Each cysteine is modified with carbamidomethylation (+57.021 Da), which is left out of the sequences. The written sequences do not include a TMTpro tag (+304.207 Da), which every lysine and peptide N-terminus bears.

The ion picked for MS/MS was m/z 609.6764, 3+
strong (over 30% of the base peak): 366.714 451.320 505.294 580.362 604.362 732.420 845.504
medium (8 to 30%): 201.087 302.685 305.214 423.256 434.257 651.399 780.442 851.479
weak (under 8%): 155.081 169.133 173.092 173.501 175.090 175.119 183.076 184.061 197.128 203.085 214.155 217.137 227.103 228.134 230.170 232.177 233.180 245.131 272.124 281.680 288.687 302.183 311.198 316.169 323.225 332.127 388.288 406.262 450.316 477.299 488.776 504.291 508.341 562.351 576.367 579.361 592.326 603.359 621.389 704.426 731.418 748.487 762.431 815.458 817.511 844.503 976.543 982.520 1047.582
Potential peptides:
1) EAVQLMAEAEK, 0.99
Elemental formula: C67[13C]14H137N15[15N]4O25S | Calculated monoisotopic mass: 1826.0105 Da | Precursor mass error: -1.7 ppm | Intensity explained: 74% | Cleavages seen: 10 of 10 | Source protein: Beta-soluble NSF attachment protein (Napb, P85969) | Organism: Rattus norvegicus | Neutral mass: 1826.007 Da | Order not fixed by the main ion series: none
Explained peaks:
- internal AE-CO, 173.092
- internal MA-CO, 175.090
- internal AE-H2O, 183.076
- internal AE, 201.087
- internal MA, 203.085
- internal LM-CO, 217.137
- internal VQ, 228.134
- internal LM, 245.131
- internal AEA, 272.124
- y2-H2O++, 281.680
- intact tag, 305.214
- internal LMA, 316.169
- internal MAE, 332.127
- a1, 406.262
- b1, 434.257
- y1, 451.320
- a2, 477.299
- b2, 505.294
- y2-H2O, 562.351
- a3, 576.367
- y2, 580.362
- b3, 604.362
- y3, 651.399
- a4, 704.426
- b4, 732.420
- y4-H2O, 762.431
- y4, 780.442
- a5, 817.511
- b5, 845.504
- y5, 851.479
- b6, 976.543
- y6, 982.520
- b7, 1047.582

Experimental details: The biological material was derived from Rattus norvegicus. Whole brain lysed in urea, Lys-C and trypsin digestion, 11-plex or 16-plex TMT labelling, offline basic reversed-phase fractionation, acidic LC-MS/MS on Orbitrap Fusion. Digestion protease: trypsin. Instrument = Orbitrap Fusion; fragmentation = HCD.